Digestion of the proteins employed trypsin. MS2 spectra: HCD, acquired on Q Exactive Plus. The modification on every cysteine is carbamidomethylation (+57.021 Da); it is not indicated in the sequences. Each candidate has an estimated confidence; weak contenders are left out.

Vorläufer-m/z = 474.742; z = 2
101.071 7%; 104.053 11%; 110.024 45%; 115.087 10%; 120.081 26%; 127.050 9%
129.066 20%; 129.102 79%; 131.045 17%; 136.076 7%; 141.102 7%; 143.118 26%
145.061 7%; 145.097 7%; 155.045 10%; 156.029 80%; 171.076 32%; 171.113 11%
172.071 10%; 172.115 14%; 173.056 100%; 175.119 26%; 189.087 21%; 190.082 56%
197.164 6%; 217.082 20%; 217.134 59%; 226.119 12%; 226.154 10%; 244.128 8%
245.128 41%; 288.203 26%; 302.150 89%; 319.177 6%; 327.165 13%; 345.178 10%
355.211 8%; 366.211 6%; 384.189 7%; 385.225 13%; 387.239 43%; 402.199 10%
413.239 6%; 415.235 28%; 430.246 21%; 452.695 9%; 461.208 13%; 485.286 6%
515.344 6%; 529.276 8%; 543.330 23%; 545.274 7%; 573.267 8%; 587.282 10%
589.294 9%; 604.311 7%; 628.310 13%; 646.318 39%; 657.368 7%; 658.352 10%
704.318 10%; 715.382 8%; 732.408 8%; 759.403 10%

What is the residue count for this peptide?
9 residues long.

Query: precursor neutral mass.
947.469 Da. Working: subtract the proton mass 1.00728 from the m/z, then multiply by 2.

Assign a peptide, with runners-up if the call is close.
TDKPFGING
Reliability: high

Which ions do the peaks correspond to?
120.081,immonium F
172.071,y2-H2O
173.056,y2-NH3
189.087,a2
190.082,y2
217.082,b2
302.150,internal PFG
327.165,b3-H2O
345.178,b3
415.235,internal PFGI
430.246,internal KPFG
529.276,internal PFGIN
587.282,y6-NH3
589.294,b5
604.311,y6
628.310,b6-H2O
646.318,b6
715.382,y7-NH3
732.408,y7
759.403,b7